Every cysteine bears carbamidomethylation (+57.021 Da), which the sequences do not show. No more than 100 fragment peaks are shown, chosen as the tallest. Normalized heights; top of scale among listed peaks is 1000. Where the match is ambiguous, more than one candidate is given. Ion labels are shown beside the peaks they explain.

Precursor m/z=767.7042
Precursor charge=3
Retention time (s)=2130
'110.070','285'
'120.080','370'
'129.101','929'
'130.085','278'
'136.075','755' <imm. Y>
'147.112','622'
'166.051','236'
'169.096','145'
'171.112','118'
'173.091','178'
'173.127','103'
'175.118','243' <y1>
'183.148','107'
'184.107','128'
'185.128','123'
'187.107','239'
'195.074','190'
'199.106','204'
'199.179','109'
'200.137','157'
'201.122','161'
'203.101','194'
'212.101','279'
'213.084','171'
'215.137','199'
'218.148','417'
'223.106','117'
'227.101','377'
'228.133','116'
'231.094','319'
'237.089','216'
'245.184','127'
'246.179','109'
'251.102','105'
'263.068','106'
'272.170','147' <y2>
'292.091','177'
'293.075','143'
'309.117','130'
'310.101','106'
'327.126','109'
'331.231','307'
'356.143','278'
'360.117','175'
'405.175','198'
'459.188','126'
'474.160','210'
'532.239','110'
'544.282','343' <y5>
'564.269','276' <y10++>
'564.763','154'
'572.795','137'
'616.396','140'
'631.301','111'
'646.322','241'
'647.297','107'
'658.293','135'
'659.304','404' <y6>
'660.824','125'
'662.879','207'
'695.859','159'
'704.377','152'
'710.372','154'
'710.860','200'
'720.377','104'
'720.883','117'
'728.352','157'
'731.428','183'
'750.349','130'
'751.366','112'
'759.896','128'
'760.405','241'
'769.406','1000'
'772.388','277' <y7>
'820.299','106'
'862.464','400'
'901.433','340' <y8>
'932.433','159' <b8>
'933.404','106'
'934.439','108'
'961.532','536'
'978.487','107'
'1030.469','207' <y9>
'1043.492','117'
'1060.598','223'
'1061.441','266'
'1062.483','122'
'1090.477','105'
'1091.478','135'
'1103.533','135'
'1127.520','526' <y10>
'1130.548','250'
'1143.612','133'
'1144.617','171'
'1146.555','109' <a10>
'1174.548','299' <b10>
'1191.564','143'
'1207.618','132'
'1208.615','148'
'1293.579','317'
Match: KLPDYAEDELPEEIDSANPR
Assignment confidence: high
PTMs: none; Chemical formula: C99H153N25O38; Matched intensity: 19%; Bonds covered: 9 of 19; Observed mass: 2300.091 Da; Residues whose order the peaks leave open: K1-D8, E9-L10, S16-N18
Probably mixed in: NPDM[Oxidation]VVMDTAIIAK [z=2] - y1 at 147.112 | b2 at 212.101 | y2 at 218.148 | b3 at 327.126 | y3 at 331.231 | b4 at 474.160 | y6 at 616.396 | y7 at 731.428 | y8 at 862.464 | y9 at 961.532 | y10 at 1060.598

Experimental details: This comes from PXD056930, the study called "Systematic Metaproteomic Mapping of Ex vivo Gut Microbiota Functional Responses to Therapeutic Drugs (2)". Sample details: organism: human gut metagenome; material: feces (ex vivo cultured gut microbiota). Peptides were produced with trypsin as the protease. Mass spectrometer Orbitrap Exploris 480, fragmentation HCD.